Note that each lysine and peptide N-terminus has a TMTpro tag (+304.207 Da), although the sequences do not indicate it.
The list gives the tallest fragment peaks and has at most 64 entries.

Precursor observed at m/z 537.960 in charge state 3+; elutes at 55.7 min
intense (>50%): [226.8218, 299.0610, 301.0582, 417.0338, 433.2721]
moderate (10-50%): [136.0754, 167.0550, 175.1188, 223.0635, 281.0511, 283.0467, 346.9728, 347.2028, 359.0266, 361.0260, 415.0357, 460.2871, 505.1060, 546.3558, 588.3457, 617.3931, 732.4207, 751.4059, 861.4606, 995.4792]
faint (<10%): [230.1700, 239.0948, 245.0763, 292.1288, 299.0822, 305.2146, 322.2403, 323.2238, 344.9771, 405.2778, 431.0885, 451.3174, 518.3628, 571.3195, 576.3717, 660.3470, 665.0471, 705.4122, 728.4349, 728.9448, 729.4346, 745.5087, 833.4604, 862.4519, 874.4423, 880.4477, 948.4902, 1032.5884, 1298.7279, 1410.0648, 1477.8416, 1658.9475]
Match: QIADEYQLTAR, confident
PTMs: only the fixed ones
Share of listed intensity explained: 34%
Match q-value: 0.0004
Peak identities: 136.0754 is Y immonium; 175.1188 is y(1); 305.2146 is intact tag; 347.2028 is y(3); 405.2778 is a(1); 433.2721 is b(1); 460.2871 is y(4); 518.3628 is a(2); 546.3558 is b(2); 571.3195 is y(5)-NH3; 588.3457 is y(5); 617.3931 is b(3); 732.4207 is b(4); 751.4059 is y(6); 861.4606 is b(5); 880.4477 is y(7); 995.4792 is y(8)

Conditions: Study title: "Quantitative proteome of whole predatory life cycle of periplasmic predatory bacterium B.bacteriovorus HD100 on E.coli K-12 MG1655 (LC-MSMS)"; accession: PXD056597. Organism: Bdellovibrio bacteriovorus HD100. The sample: strain: HD100 and K-12 MG1655; material: cell pellet; genotype: wild type; medium: Ca/HEPES buffer. The protease here was trypsin. The data come from Orbitrap Fusion Lumos.